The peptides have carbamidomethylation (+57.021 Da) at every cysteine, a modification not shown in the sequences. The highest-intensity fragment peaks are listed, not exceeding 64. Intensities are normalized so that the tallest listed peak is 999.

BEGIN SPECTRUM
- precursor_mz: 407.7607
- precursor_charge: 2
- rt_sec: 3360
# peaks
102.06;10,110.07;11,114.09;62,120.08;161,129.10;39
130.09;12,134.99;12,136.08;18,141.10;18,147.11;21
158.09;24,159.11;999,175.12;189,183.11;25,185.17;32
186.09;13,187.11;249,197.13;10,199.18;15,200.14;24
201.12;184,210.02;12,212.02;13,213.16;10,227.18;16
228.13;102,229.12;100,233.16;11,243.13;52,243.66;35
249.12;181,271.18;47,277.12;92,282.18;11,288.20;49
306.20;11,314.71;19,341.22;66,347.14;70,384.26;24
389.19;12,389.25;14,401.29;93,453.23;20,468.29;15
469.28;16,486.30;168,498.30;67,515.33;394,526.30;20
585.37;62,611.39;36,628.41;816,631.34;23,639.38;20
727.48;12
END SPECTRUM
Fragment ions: 159.11 a2, 628.41 y5, 515.33 y4, 187.11 b2, 175.12 y1, 228.13 internal IN, 401.29 y3, 498.30 y4-NH3, 341.22 internal INL, 288.20 y2, 271.18 y2-NH3, 611.39 y5-NH3, 185.17 internal VI-CO, 200.14 internal IN-CO, 384.26 y3-NH3, 158.09 y1-NH3, 314.71 y5^2, 227.18 internal LL, 199.18 internal LL-CO, 727.48 y6, 282.18 b3-H2O, 306.20 y5-NH3^2, 213.16 internal VI
First choice: SVINLLR
Assignment confidence: very strong
Modifications: none; Precursor mass error: -0.5 ppm; Order not shown by the fragments: none

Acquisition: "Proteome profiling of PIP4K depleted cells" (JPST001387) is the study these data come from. The sample originates from Homo sapiens. Experimental condition: strain: U2OS; material: cells. The proteins had been digested by trypsin. Instrument | Q Exactive.